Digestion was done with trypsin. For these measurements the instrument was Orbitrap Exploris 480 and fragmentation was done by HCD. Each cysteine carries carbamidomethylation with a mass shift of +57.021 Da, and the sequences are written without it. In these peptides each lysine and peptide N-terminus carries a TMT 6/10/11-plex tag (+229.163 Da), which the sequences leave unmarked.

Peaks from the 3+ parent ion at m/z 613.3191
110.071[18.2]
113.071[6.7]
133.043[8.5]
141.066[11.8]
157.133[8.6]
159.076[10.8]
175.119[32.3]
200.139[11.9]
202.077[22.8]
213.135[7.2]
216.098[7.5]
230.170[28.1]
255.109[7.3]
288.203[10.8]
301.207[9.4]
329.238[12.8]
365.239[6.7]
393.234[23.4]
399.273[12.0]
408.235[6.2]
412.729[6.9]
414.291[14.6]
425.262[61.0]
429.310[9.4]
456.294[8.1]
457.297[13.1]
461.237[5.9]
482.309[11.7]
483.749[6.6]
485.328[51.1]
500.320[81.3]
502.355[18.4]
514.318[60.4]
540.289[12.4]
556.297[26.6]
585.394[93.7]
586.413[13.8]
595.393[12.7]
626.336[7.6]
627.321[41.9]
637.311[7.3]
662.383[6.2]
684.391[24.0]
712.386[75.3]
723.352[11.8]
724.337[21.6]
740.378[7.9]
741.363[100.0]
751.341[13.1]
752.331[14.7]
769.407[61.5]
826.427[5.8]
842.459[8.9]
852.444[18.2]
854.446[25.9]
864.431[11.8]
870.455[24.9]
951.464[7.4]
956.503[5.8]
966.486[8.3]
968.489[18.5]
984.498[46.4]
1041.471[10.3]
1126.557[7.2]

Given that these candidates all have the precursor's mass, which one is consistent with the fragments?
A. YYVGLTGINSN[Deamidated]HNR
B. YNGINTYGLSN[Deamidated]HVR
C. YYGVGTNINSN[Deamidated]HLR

YYGVGTNINSN[Deamidated]HLR, choice C.

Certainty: almost certain
Labelled peaks: {"175.12": "y1+", "288.20": "y2+", "425.26": "y3+", "213.14": "y3++", "540.29": "y4+", "627.32": "y5+", "741.36": "y6+", "854.45": "y7+", "968.49": "y8+", "1126.56": "y10+", "393.23": "b1+", "556.30": "b2+", "712.39": "b4+", "769.41": "b5+", "870.46": "b6+", "984.50": "b7+", "408.24": "y3-NH3+", "724.34": "y6-NH3+", "951.46": "y8-NH3+", "852.44": "b6-H2O+", "966.49": "b7-H2O+", "365.24": "a1+", "684.39": "a4+", "842.46": "a6+", "956.50": "a7+", "141.07": "internal GT-H2O", "159.08": "internal GT", "216.10": "internal TN", "110.07": "H immonium", "230.17": "cleaved tag"}